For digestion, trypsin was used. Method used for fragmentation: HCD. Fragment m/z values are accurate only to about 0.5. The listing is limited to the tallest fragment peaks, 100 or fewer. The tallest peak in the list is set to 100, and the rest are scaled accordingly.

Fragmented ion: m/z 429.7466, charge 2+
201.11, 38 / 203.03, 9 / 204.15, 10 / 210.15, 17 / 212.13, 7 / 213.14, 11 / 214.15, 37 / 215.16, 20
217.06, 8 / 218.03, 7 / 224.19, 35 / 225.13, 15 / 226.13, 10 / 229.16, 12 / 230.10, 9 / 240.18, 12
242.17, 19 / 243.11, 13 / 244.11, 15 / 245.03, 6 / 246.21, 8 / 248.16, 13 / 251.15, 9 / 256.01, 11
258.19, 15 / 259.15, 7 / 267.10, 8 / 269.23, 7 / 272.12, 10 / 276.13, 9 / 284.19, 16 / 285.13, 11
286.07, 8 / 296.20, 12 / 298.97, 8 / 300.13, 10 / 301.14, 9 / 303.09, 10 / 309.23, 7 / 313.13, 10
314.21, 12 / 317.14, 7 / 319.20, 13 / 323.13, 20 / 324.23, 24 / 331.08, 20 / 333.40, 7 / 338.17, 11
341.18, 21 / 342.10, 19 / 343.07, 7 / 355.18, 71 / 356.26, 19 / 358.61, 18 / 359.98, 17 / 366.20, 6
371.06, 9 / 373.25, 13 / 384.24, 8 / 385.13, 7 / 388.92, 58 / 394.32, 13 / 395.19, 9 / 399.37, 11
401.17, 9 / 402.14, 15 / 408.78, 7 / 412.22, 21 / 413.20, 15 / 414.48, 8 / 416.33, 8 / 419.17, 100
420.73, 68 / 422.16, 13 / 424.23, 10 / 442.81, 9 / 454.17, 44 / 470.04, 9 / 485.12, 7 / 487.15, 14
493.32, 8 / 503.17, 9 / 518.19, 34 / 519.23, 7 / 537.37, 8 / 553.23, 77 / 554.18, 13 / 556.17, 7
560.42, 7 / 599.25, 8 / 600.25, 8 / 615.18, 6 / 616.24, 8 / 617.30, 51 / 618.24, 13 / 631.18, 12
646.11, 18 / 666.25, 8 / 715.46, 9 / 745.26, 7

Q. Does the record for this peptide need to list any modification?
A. Yes, list oxidation on M6.

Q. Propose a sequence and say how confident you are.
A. QLVVPM(ox)R (prob. 0.98)

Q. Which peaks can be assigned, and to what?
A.
214.15 → a2
224.19 → b2-H2O
242.17 → b2
309.23 → y5(2+)
313.13 → a3
323.13 → b3-H2O
324.23 → b3-NH3
341.18 → b3
401.17 → y3-H2O
402.14 → y3-NH3
419.17 → y3
420.73 → precursor-H2O(2+)
518.19 → y4
537.37 → b5
600.25 → y5-NH3
617.30 → y5
618.24 → y5 isotope